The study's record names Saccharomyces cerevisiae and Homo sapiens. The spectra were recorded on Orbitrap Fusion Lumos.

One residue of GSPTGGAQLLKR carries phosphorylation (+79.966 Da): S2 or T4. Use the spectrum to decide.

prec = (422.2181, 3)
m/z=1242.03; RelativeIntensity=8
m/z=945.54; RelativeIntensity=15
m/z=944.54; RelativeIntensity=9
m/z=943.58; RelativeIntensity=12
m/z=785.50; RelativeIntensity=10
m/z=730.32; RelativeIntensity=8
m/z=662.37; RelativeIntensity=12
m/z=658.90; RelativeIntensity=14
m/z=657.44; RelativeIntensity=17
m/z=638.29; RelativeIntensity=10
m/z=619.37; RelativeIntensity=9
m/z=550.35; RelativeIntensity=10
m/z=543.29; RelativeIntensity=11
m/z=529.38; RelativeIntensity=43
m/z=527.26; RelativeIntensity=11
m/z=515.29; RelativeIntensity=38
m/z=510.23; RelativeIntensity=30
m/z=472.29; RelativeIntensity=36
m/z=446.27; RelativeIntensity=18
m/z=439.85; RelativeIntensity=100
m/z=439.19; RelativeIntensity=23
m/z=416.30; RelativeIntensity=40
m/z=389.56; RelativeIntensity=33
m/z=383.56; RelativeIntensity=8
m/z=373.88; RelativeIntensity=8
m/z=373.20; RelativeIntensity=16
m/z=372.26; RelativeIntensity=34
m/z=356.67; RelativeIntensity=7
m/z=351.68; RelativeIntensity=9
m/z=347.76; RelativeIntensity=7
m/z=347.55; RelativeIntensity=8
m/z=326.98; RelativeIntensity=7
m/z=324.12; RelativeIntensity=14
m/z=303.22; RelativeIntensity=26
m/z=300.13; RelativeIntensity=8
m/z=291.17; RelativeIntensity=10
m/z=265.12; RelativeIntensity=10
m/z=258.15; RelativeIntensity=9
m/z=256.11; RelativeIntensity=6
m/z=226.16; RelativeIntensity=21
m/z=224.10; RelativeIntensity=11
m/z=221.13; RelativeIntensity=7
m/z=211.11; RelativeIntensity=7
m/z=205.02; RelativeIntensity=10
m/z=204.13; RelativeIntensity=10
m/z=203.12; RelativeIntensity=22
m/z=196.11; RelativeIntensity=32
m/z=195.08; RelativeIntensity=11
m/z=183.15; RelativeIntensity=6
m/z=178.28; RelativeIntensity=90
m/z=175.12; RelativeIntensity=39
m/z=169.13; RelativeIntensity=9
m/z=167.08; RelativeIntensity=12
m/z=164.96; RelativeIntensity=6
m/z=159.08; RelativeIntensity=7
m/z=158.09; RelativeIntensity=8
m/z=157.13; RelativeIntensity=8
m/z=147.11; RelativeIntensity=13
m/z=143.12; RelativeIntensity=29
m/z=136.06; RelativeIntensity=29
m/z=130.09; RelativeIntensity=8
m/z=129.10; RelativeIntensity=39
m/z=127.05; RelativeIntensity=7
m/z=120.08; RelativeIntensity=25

The assignment to S2 agrees with y9 2+ at 472.29 and y9 at 943.58, while the assignment to T4 does not. Modified at S2: GS[+79.9663]PTGGAQLLKR.

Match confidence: high
What each peak is: 175.12 is y1, 303.22 is y2, 416.30 is y3, 529.38 is y4, 657.44 is y5, 785.50 is y7, 943.58 is y9, 472.29 is y9 2+, 347.55 is y10 3+, 158.09 is y1-NH3, 127.05 is b2-H3PO4, 224.10 is b3-H3PO4, 439.19 is b6-H3PO4, 510.23 is b7-H3PO4, 638.29 is b8-H3PO4, 389.56 is precursor-H3PO4 3+